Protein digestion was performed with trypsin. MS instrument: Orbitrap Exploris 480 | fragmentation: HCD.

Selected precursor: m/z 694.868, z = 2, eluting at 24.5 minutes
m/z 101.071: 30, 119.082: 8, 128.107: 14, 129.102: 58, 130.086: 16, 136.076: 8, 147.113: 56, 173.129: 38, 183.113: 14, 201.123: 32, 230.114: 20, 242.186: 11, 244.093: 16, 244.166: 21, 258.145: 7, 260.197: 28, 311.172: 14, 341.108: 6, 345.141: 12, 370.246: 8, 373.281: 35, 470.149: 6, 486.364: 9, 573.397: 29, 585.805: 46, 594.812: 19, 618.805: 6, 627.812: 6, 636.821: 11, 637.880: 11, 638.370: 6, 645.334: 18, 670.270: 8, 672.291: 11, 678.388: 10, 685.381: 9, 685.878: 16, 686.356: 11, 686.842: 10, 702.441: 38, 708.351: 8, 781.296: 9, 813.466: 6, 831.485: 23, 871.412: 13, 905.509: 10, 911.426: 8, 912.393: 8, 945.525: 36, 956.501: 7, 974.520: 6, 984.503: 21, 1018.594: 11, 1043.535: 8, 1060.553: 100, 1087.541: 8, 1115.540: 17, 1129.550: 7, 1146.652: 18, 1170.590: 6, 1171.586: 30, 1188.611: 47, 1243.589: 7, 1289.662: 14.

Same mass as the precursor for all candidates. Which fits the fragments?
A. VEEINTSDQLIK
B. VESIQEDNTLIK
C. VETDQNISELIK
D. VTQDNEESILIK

It's D: VTQDNEESILIK.

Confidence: 0.99
Identified fragments: 1060.553 is y9 | 129.102 is y1-H2O | 147.113 is y1 | 1188.611 is y10 | 585.805 is y10-H2O++ | 702.441 is y6 | 173.129 is a2 | 945.525 is y8 | 373.281 is y3 | 201.123 is b2 | 101.071 is imm(Q) | 1171.586 is y10-NH3 | 573.397 is y5 | 260.197 is y2 | 831.485 is y7 | 230.114 is internal TQ | 594.812 is y10++ | 645.334 is y11++ | 130.086 is y1-NH3 | 244.093 is internal QD | 1289.662 is y11 | 183.113 is b2-H2O | 311.172 is b3-H2O | 345.141 is internal TQD | 242.186 is y2-H2O | 636.821 is y11-NH3++ | 686.356 is precursor-NH3++ | 486.364 is y4 | 670.270 is b6-NH3 | 1043.535 is y9-NH3 | 813.466 is y7-H2O